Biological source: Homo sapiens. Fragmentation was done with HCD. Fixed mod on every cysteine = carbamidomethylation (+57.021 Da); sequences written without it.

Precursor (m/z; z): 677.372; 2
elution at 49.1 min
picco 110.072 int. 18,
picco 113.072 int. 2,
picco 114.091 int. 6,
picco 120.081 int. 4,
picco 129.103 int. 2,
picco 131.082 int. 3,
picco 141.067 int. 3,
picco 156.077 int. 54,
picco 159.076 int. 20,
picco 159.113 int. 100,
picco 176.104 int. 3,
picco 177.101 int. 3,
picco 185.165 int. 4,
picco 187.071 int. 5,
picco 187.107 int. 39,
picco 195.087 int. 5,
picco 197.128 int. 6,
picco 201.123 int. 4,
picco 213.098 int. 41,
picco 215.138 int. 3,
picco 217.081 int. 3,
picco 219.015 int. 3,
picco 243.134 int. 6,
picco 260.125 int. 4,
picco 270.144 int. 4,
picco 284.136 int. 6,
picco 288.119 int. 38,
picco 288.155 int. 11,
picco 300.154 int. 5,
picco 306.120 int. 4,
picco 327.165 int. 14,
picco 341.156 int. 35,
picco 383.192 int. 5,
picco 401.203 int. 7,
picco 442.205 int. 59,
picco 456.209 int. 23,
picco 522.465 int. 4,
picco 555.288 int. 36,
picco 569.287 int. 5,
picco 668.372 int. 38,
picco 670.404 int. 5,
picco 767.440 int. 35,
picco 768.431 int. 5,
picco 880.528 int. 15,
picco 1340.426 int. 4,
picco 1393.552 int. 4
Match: SVTGEIVLITGAGH (almost certain)
Modified residues: none | Formula: C59H100N16O20 | Theoretical neutral mass: 1352.7300 Da | Protein's organism: Homo sapiens | Order not fixed by the main ion series: S1-V2, G4-E5
Identified fragments: 159.113 = a2 | 442.205 = y5 | 156.077 = y1 | 213.098 = y2 | 187.107 = b2 | 288.119 = internal-TGE | 668.372 = y7 | 555.288 = y6 | 341.156 = y4 | 767.440 = y8 | 456.209 = b5-H2O | 159.076 = internal-TG | 110.072 = immonium H | 880.528 = y9 | 327.165 = b4-H2O | 288.155 = b3 | 401.203 = internal-TGEI | 243.134 = internal-EI | 197.128 = internal-IT-H2O | 284.136 = y3 | 187.071 = internal-GE | 569.287 = b6-H2O | 300.154 = internal-GEI | 195.087 = y2-H2O | 270.144 = b3-H2O | 201.123 = internal-VT | 215.138 = internal-IT | 141.067 = internal-TG-H2O | 131.082 = internal-TG-CO